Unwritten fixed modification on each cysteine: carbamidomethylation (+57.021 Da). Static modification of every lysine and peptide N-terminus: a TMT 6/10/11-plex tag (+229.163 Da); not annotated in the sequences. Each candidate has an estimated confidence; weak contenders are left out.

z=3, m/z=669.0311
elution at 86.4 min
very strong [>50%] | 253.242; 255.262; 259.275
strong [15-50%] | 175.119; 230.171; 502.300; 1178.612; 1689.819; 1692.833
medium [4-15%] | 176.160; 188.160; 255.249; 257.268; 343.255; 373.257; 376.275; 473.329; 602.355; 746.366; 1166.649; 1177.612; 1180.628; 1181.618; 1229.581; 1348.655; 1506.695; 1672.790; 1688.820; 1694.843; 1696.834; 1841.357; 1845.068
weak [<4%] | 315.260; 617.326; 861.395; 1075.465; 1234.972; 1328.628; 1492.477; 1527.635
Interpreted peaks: 175.12 y1, 230.17 whole tag, 315.26 a1, 343.26 b1, 373.26 y3, 502.30 y4, 602.36 b3, 617.33 y5, 746.37 y6, 861.40 y7
Candidate sequences: {"LMQGQKDEDEVVR": 0.90}
Elemental formula: C79[13C]8H147N21[15N]2O28S
Mass error: -0.0 ppm
Share of listed intensity explained: 21%
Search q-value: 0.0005
Protein match: Cilia- and flagella-associated protein 43 (MGAL_10B058930, A0A8B6DYY6)
Organism: Mytilus galloprovincialis
Precursor neutral mass: 2004.071 Da
Order taken from the database: M2-Q3, G4-K6

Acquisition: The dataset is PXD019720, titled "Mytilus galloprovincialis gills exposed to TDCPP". Sample: Mytilus galloprovincialis. Conditions of this sample: run type: fraction series; material: gills; mixed conditions: control, solvent control (acetone) and TDCPP 10 µg/L at 7 and 28 days; extract: high pH reversed-phase peptide fraction; fraction: fraction 3. The digestion used trypsin. Spectra were acquired on LTQ Orbitrap Elite.